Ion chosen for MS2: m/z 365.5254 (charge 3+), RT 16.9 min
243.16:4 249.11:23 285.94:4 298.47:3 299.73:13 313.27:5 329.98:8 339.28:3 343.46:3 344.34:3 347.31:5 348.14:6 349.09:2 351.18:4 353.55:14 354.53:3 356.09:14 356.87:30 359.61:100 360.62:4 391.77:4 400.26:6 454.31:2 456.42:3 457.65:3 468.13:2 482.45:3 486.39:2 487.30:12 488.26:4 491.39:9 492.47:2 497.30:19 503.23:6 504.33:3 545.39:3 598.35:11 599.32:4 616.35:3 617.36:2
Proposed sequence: LAHFEPSQR[+10.0083]
Confidence: strong
Other candidates: nothing close
Modified residues: a heavy SILAC label on R9
Molecular formula: C42[13C]6H73N11[15N]4O14
Calculated mass: 1093.5544 Da
Error: -0.0 ppm
Explained intensity: 53%
Cleavages seen: 4 of 8
Protein: ATP-dependent RNA helicase A (Dhx9, O70133)
Organism: Mus musculus
Order not fixed by the main ion series: A2-E5, Q8-R9
Fragment annotation: 359.61 p-H2O^3 | 249.11 y4^2 | 497.30 y4 | 299.73 b5^2 | 598.35 b5 | 491.39 y8^2 | 400.26 y3 | 313.27 y2 | 599.32 b5 M+1

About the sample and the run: The sample was taken from Mus musculus. Conditions of this sample: strain: MIN6; material: cell lysate; treatment: RNA pull-down; bait: Pax6os1 (heavy) mixed with Slc16a1 3' UTR control (light). Cleaved with trypsin. Instrument and fragmentation method: Orbitrap Fusion, CID. Fragment masses are of low resolution, good to about 0.5 m/z.